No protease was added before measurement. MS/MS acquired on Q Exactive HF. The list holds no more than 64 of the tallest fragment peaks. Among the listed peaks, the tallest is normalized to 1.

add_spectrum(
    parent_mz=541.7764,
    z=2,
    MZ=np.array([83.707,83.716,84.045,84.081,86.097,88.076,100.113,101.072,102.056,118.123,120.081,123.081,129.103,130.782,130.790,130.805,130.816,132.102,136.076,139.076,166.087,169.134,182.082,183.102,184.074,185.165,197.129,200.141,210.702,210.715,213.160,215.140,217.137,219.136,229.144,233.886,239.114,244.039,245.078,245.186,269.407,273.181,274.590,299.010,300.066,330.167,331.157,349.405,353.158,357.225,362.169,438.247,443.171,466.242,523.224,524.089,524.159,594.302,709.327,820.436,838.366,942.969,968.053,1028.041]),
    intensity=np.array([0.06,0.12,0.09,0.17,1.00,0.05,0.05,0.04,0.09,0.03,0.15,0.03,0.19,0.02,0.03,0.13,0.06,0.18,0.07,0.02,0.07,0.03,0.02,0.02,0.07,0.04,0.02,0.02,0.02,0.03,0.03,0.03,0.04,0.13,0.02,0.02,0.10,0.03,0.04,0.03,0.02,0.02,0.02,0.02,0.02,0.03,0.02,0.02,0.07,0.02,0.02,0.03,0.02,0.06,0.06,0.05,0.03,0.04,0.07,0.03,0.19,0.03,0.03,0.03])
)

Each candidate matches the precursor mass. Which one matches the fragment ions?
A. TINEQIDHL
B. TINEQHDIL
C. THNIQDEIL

C
How many b and y ions match? 2 for A, 5 for B and 8 for C.

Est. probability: 99%
Ion assignments:
| m/z | ion |
|---|---|
| 86.097 | L/I immonium |
| 838.366 | b7 |
| 132.102 | y1 |
| 239.114 | b2 |
| 102.056 | E immonium |
| 84.045 | E-H2O immonium |
| 709.327 | b6 |
| 353.158 | b3 |
| 466.242 | b4 |
| 594.302 | b5 |
| 245.078 | DE internal |
| 101.072 | Q immonium |
| 245.186 | y2 |
| 438.247 | a4 |